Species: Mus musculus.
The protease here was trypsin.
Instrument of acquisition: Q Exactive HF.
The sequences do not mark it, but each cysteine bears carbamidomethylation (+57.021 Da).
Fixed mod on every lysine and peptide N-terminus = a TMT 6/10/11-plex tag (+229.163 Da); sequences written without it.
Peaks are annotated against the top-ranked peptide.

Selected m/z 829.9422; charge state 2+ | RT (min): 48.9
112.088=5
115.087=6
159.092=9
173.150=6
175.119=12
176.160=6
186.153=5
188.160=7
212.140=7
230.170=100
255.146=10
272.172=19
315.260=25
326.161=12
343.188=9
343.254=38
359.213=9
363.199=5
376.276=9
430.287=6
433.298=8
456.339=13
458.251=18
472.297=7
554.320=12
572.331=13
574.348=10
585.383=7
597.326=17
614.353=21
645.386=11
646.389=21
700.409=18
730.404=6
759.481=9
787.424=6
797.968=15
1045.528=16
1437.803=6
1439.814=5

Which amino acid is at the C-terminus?
The residue is arginine (R).

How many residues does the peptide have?
Its length is 11 residues.

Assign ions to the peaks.
112.088 (immonium R-NH3) | 159.092 (immonium W) | 175.119 (y1) | 230.170 (cleaved tag) | 255.146 (y2-NH3) | 272.172 (y2) | 315.260 (a1) | 343.254 (b1) | 456.339 (b2) | 585.383 (b3) | 597.326 (y4-NH3) | 614.353 (y4) | 700.409 (b4) | 1045.528 (b7)

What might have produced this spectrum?
LIEDTEDWRPR
Assignment confidence: confident, 99%
Alternatives: n/a

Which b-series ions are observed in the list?
b1, b2, b3, b4 and b7.